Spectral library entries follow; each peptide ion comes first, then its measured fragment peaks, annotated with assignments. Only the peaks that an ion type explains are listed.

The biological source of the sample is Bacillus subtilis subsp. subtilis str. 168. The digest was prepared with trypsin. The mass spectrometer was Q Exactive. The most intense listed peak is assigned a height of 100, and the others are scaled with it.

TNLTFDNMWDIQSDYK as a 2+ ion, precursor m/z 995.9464
136.08 8 Y immonium
147.11 10 y1
216.10 100 b2
310.18 17 y2
329.18 15 b3
430.23 9 b4
512.23 8 y4
640.29 12 y5
868.40 22 y7
1054.47 35 y8
1185.52 9 y9
1561.63 11 y12
1663.69 7 b14-H2O
Match confidence: 0.99

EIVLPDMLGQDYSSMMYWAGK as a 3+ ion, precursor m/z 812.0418
104.05 22 M immonium
129.07 8 internal AG
129.10 20 y1-H2O
130.09 9 y1-NH3
136.08 100 Y immonium
147.11 18 y1
159.09 21 W immonium
186.09 15 internal GQ
186.12 8 y2-H2O
204.13 45 y2
213.09 33 internal PD
213.16 8 internal IV
215.14 72 a2
225.12 9 b2-H2O
243.13 84 b2
251.10 13 internal YS
275.17 52 y3
301.11 14 internal GQD
324.19 35 b3-H2O
342.20 73 b3
344.13 40 internal PDM
455.29 14 b4
457.21 21 internal LPDM
461.25 51 y4
624.32 33 y5
755.35 31 y6
798.41 16 b7
886.40 10 y7
973.43 30 y8
1060.46 43 y9
1223.52 10 y10
1338.55 10 y11
Match confidence: 0.99